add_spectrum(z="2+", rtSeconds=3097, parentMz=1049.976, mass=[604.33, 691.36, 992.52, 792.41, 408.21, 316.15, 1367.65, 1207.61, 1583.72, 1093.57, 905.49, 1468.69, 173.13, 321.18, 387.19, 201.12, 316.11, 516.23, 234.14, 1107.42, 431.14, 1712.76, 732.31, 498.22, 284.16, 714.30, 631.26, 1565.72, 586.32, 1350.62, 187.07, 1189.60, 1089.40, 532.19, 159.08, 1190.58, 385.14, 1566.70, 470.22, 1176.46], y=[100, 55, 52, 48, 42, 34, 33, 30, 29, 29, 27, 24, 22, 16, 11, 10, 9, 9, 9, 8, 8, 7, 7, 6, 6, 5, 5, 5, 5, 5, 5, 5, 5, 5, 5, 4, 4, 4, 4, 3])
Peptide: SLDAEDTC(+57.02)NTSLTSPVSSSK, high, 99%
Modifications: carbamidomethylation on C8
Molecular formula: C83H139N23O38S
Theoretical neutral mass: 2097.9372 Da
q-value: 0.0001
Species: Pisum sativum
Measured neutral mass: 2097.937 Da
Annotated peaks:
159.08	int(DA-CO)
173.13	a2
187.07	int(DA)
201.12	b2
234.14	y2
284.16	int(SPV)
316.11	int(DAE)
316.15	b3
321.18	y3
387.19	b4
408.21	y4
431.14	int(DAED)
498.22	b5-H2O
516.23	b5
586.32	y6-H2O
604.33	y6
631.26	b6
691.36	y7
714.30	b7-H2O
732.31	b7
792.41	y8
905.49	y9
992.52	y10
1089.40	b10-H2O
1093.57	y11
1107.42	b10
1189.60	y12-H2O
1190.58	y12-NH3
1207.61	y12
1350.62	y13-NH3
1367.65	y13
1468.69	y14
1565.72	y15-H2O
1566.70	y15-NH3
1583.72	y15
1712.76	y16

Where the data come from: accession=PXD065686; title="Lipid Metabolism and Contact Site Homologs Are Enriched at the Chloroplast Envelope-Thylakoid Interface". The sample material stems from Lathyrus oleraceus. Recorded for this sample: material: chloroplast membrane fraction; extract: sucrose gradient membrane fraction, in-gel tryptic digest. Digestion of the proteins employed trypsin. The data come from Orbitrap Eclipse.